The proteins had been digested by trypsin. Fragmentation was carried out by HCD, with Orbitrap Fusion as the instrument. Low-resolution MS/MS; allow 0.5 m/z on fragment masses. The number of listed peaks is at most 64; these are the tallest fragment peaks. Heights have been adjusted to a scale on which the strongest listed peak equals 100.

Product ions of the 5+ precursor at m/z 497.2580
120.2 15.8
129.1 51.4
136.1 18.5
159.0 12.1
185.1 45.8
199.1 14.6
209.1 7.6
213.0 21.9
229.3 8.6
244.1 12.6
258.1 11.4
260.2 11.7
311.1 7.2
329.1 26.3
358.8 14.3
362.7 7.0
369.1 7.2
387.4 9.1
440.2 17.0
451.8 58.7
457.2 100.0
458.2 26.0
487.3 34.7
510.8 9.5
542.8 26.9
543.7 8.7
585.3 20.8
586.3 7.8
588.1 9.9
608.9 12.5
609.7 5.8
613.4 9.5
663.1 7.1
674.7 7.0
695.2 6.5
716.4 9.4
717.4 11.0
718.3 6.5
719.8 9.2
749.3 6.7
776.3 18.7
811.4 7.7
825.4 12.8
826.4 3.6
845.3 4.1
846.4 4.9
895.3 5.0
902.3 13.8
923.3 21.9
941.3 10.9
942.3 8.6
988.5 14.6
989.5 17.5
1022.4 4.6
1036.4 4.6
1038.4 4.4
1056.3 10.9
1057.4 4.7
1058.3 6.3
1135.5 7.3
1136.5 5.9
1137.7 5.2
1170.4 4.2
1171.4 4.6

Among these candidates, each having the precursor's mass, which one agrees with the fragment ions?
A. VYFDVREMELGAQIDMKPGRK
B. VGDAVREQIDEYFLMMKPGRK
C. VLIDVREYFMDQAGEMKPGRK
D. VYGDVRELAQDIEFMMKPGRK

C, sequence VLIDVREYFMDQAGEMKPGRK.

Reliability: near certain, 99%
Peak identities: y1-H2O+ (129.1), immonium Y (136.1), a2+ (185.1), b2+ (213.0), y4++ (229.3), y6++ (358.8), y4-NH3+ (440.2), y8++ (451.8), y4+ (457.2), y4+ isotope (458.2), y9++ (487.3), y5+ (585.3), y5+ isotope (586.3), y11++ (608.9), y6+ (716.4), y18+++ (719.8), b7+ (825.4), b7+ isotope (826.4), y7+ (845.3), y8+ (902.3), b8+ (988.5)